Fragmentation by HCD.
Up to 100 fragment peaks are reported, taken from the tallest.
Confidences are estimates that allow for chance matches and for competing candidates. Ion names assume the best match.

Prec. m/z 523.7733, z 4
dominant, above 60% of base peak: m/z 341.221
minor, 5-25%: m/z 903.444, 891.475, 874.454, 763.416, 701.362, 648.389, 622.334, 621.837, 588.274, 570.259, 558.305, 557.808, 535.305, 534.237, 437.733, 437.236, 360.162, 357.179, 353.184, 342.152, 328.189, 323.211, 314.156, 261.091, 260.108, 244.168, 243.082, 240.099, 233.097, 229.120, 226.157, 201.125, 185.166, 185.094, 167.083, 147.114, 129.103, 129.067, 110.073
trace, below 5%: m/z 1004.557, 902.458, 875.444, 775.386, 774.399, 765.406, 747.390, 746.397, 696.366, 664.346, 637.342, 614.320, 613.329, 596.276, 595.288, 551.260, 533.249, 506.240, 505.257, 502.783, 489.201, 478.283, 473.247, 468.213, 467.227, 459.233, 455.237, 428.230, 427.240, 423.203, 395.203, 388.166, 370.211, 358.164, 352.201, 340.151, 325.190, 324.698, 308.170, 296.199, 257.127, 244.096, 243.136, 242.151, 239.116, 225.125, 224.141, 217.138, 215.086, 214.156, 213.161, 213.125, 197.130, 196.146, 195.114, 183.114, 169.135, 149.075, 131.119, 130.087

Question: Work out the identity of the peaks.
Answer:
147.114  y1
244.168  y2
341.221  y3
478.283  y4
535.305  y5
648.389  y6
324.698  y6(2+)
763.416  y7
891.475  y8
1004.557  y9
502.783  y9(2+)
696.366  y12(2+)
261.091  b2
360.162  b3
473.247  b4
588.274  b5
701.362  b6
129.103  y1-H2O
130.087  y1-NH3
226.157  y2-H2O
323.211  y3-H2O
746.397  y7-NH3
874.454  y8-NH3
437.236  y8-H2O(2+)
437.733  y8-NH3(2+)
557.808  y10-H2O(2+)
558.305  y10-NH3(2+)
621.837  y11-H2O(2+)
622.334  y11-NH3(2+)
243.082  b2-H2O
342.152  b3-H2O
455.237  b4-H2O
570.259  b5-H2O
233.097  a2
185.166  int. VL-CO
195.114  int. PP
201.125  int. LD-CO
213.161  int. VL
214.156  int. QL-CO
229.120  int. LD
242.151  int. QL
244.096  int. QD
257.127  int. QQ
260.108  int. MQ
328.189  int. VLD
357.179  int. LQD
370.211  int. QQL
388.166  int. MQQ
423.203  int. DLGH
459.233  int. MVLD
110.073  immonium H

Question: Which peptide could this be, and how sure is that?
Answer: EMVLDLMQQLQDLGHPPK
Estimated confidence: 99%
Other candidates: none close

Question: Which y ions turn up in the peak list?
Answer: y1, y2, y3, y4, y5, y6, y7, y8, y9 and y12.

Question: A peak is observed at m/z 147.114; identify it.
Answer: The ion at m/z 147.114 is y1, corresponding to the last residue (K), charge 1+.

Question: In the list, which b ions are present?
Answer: b2, b3, b4, b5 and b6.